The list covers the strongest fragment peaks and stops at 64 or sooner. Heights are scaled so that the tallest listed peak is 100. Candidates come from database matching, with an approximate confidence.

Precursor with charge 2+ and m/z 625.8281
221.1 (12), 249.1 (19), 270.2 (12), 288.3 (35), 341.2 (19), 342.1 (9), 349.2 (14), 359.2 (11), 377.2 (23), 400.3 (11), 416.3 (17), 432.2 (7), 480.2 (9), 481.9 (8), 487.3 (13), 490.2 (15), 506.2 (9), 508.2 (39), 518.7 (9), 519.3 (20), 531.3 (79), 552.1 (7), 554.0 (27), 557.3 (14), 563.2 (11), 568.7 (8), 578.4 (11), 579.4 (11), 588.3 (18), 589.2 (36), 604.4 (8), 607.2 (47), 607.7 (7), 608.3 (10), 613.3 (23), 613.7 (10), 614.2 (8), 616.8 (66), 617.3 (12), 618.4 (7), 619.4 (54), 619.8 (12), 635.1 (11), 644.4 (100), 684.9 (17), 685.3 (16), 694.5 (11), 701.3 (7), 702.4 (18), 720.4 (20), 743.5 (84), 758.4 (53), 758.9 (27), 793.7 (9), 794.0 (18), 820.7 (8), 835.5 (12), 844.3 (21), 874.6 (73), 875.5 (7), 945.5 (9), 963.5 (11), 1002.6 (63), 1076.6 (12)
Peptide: FTGAMVLDQLR
Reliability: 99%
Chemical formula: C55H91N15O16S
Theoretical neutral mass: 1249.6489 Da
Error: -5.8 ppm
Cleavages seen: 9 of 10
Taxon: Prymnesium parvum
Precursor neutral mass: 1249.642 Da
Stretches of unproven order: F1-T2
Peak identities: 644.4 is y5, 743.5 is y6, 531.3 is y4, 874.6 is y7, 616.8 is prec-18(2+), 1002.6 is y9, 607.2 is b6, 508.2 is b5, 589.2 is b6-18, 288.3 is y2, 377.2 is b4, 720.4 is b7, 249.1 is b2, 702.4 is b7-18, 416.3 is y3, 490.2 is b5-18, 349.2 is a4, 835.5 is b8, 270.2 is y2-18, 1076.6 is b10, 221.1 is a2, 963.5 is b9, 359.2 is b4-18, 945.5 is y8, 480.2 is a5, 875.5 is y7 13C

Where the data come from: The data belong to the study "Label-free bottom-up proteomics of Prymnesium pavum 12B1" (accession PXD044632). The material is from Prymnesium parvum. The sample: strain: 12B1; material: lyophilized cell pellet; extract: tryptic peptides (urea/SDS lysate). Digestion was done with trypsin. Peptides were fragmented with CID and the spectra were recorded on Orbitrap Fusion. Fragment tolerance: 0.5 m/z.